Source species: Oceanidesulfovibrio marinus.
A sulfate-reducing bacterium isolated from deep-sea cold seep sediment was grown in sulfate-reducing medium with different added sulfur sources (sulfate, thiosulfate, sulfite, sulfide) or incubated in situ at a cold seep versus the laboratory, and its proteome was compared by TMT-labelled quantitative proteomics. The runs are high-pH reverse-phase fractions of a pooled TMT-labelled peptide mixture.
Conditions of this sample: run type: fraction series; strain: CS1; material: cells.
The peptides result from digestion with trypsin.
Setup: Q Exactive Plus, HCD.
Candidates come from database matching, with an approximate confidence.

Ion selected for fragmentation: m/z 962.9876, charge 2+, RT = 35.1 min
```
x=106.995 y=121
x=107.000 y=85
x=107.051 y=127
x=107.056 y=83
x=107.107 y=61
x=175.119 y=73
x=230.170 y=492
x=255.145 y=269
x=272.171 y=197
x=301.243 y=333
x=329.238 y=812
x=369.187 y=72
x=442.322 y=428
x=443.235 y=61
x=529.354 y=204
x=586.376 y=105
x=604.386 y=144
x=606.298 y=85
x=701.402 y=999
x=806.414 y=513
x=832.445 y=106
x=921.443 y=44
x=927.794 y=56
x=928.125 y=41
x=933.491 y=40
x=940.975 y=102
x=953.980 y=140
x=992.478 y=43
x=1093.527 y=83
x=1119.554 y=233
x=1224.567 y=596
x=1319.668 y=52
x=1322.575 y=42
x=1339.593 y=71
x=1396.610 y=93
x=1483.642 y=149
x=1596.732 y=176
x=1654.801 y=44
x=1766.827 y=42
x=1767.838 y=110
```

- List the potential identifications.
  (+229.16)-VLSGN(+0.98)MTADTVYGNPR
Assignment confidence: 99%

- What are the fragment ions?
  y1 175.12 | tag ion 230.17 | y2-17 255.15 | y2 272.17 | a1 301.24 | b1 329.24 | y3-17 369.19 | b2 442.32 | y4 443.24 | b3 529.35 | b4 586.38 | y5 606.30 | b5 701.40 | y7 806.41 | b6 832.45 | y8 921.44 | b7 933.49 | prec-18^2 953.98 | y9 992.48 | y10 1093.53 | b9 1119.55 | y11 1224.57 | b11 1319.67 | y12-17 1322.58 | y12 1339.59 | y13 1396.61 | y14 1483.64 | y15 1596.73

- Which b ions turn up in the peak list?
  b1, b2, b3, b4, b5, b6, b7, b9 and b11.

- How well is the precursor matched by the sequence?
  Since the calculated m/z is 962.9854, the error works out to +2.2 ppm.

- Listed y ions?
  y1, y2, y4, y5, y7, y8, y9, y10, y11, y12, y13, y14 and y15.